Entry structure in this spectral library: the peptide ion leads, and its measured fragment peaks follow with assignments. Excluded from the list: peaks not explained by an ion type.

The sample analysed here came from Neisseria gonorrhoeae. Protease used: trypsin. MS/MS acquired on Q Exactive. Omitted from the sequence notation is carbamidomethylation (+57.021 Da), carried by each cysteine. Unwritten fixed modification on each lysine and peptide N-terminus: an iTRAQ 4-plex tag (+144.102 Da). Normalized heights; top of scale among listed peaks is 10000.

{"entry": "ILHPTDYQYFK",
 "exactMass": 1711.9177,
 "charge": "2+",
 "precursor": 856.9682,
 "data": {"110.072": [1243, "H immonium"], "136.076": [450, "Y immonium"], "145.109": [2045, "whole tag"], "223.155": [717, "int. LH-CO"], "230.199": [986, "a1"], "235.119": [864, "int. HP"], "251.150": [432, "int. LH"], "258.193": [1813, "b1"], "291.215": [2588, "y1"], "292.129": [523, "int. YQ"], "296.124": [309, "int. PTD-H2O"], "314.135": [1197, "int. PTD"], "343.283": [166, "a2"], "371.278": [2014, "b2"], "407.158": [209, "int. DYQ"], "438.283": [2815, "y2"], "455.191": [168, "int. YQY"], "477.199": [718, "int. PTDY"], "480.342": [2598, "a3"], "508.337": [1334, "b3"], "601.347": [2761, "y3"], "605.255": [671, "int. PTDYQ"], "712.377": [848, "y4-NH3"], "729.407": [677, "y4"], "768.316": [427, "int. PTDYQY"], "821.467": [463, "b6"], "892.468": [2222, "y5"], "1007.497": [959, "y6"], "1090.533": [294, "y7-H2O"], "1108.541": [1209, "y7"], "1112.586": [228, "b8"], "1187.587": [630, "y8-H2O"], "1205.597": [10000, "y8"], "1342.653": [1306, "y9"]}}
Confidence in the match: 0.99

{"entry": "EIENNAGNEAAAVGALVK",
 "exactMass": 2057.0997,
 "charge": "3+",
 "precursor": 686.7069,
 "data": {"145.108": [2218, "whole tag"], "226.082": [448, "int. EN-H2O"], "228.134": [509, "int. AVG"], "242.149": [569, "int. AAV"], "244.094": [576, "int. EN"], "246.156": [824, "a1"], "274.153": [967, "b1"], "291.215": [6191, "y1"], "387.236": [818, "b2"], "390.284": [2998, "y2"], "503.366": [1302, "y3"], "516.279": [1536, "b3"], "574.407": [1005, "y4"], "630.322": [2019, "b4"], "631.424": [4783, "y5"], "727.342": [454, "b5-NH3"], "730.493": [1582, "y6"], "744.366": [4055, "b5"], "787.405": [436, "a6"], "798.383": [508, "b6-NH3"], "801.540": [969, "y7"], "815.403": [3950, "b6"], "872.420": [2152, "b7"], "872.571": [713, "y8"], "1115.511": [10000, "b9"]}}
Confidence in the match: 0.99

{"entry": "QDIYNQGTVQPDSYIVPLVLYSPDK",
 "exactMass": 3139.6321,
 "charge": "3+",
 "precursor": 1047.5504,
 "data": {"136.075": [1193, "Y immonium"], "145.108": [1097, "whole tag"], "183.149": [1807, "int. PL-CO"], "211.144": [2859, "int. PL"], "213.087": [1357, "int. PD"], "229.118": [618, "int. DI"], "282.108": [1818, "int. PDS-H2O"], "291.215": [5767, "y1"], "300.119": [2377, "int. PDS"], "310.212": [3130, "int. IVP"], "388.195": [3350, "b2"], "409.281": [327, "int. VPLV"], "423.297": [594, "int. IVPL"], "463.182": [1539, "int. PDSY"], "501.280": [5107, "b3"], "503.295": [7744, "y3"], "576.267": [859, "int. PDSYI"], "586.363": [375, "int. PLVLY"], "590.326": [6069, "y4"], "664.343": [3330, "b4"], "753.387": [4604, "y5"], "778.381": [3240, "b5"], "906.442": [4224, "b6"], "963.469": [1564, "b7"], "965.539": [1761, "y7"], "1064.511": [3696, "b8"], "1145.581": [2197, "b9-H2O"], "1163.569": [1868, "b9"], "1175.683": [10000, "y9"], "1273.646": [405, "b10-H2O"], "1291.641": [8730, "b10"]}}
Confidence in the match: 0.99